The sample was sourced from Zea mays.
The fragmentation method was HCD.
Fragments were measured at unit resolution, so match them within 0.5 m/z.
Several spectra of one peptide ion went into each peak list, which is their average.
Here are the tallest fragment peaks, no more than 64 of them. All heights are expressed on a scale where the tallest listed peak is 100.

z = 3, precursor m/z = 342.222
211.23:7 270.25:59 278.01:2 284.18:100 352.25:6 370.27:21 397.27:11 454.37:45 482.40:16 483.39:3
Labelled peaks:
270.25: b_2 +RL
482.40: b_4 +VI
352.25: b_3-NH3
483.39: b_4 iso1
Candidate: RLVIPDALK
Estimated confidence: very likely
Elemental formula: C47H85N13O12
Calculated mass: 1023.6441 Da
Explained intensity: 31%